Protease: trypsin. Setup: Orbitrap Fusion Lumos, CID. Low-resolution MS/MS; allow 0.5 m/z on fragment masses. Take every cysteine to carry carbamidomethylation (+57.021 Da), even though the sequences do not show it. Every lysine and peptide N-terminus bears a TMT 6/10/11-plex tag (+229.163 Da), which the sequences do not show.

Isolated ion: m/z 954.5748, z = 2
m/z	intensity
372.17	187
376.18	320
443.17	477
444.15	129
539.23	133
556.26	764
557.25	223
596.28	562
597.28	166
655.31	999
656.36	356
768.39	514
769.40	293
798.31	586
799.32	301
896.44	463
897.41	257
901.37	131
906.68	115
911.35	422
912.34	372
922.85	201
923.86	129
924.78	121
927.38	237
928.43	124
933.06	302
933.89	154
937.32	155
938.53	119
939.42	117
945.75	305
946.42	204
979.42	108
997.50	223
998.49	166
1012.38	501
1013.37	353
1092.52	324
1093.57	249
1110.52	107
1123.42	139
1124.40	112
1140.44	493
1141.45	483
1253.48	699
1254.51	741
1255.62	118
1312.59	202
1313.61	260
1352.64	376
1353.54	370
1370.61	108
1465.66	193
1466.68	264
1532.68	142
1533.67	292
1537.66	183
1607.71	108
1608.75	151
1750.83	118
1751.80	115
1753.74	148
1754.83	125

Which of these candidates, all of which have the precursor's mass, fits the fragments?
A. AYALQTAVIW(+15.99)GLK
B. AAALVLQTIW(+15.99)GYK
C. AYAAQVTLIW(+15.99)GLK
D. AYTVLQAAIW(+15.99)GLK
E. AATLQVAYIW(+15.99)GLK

Option B: AAALVLQTIW(+15.99)GYK.

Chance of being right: 90%
Assignments: 372.17: b2, 376.18: y1, 443.17: b3, 444.15: b3 13C, 539.23: y2, 556.26: b4, 557.25: b4 13C, 596.28: y3, 597.28: y3 13C, 655.31: b5, 656.36: b5 13C, 768.39: b6, 769.40: b6 13C, 798.31: y4, 799.32: y4 13C, 896.44: b7, 897.41: b7 13C, 911.35: y5, 945.75: precursor-H2O++, 946.42: precursor-NH3++, 979.42: b8-H2O, 997.50: b8, 998.49: b8 13C, 1012.38: y6, 1013.37: y6 13C, 1110.52: b9, 1123.42: y7-NH3, 1124.40: y7-NH3 13C, 1140.44: y7, 1253.48: y8, 1312.59: b10, 1352.64: y9, 1353.54: y9 13C, 1465.66: y10, 1532.68: b12, 1607.71: y12